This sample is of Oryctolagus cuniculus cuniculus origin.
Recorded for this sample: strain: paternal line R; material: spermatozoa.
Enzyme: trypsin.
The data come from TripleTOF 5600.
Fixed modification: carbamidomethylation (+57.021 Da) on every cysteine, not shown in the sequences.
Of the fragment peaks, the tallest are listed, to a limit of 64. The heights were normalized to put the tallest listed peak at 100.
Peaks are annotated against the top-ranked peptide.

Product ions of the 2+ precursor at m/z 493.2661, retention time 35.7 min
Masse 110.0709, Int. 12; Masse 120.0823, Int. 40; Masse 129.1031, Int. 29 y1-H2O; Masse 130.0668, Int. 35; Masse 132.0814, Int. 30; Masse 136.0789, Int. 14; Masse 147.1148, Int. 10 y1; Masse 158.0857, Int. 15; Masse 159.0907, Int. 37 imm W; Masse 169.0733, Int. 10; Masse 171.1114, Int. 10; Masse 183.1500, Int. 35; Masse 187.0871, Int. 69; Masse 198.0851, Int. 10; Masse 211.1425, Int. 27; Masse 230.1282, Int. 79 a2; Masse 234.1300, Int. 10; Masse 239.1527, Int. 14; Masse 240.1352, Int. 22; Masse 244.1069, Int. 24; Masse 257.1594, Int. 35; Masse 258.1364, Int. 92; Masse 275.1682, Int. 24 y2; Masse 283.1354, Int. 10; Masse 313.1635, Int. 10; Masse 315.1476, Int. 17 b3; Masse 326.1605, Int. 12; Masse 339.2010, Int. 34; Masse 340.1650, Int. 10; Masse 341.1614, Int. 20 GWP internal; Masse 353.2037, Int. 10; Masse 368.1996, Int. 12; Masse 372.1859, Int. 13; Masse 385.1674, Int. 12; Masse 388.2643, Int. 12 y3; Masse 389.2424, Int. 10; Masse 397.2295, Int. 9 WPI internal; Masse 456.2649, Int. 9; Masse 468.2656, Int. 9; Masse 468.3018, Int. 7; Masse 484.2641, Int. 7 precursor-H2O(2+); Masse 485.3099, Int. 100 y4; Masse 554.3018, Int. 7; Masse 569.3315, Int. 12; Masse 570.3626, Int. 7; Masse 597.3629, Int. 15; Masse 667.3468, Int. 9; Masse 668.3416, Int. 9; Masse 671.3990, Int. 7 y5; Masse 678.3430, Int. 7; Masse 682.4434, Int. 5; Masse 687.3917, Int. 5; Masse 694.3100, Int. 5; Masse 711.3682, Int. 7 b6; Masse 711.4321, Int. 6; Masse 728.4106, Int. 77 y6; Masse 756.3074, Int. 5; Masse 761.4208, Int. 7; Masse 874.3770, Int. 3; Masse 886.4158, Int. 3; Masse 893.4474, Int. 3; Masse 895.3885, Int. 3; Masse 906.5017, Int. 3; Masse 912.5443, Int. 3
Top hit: AWGWPIQK - almost certain
Elemental formula: C49H68N12O10 | Precursor error: -0.5 ppm | Explained intensity: 36% | Bonds covered: 6 of 7 | Stretches of unproven order: A1-W2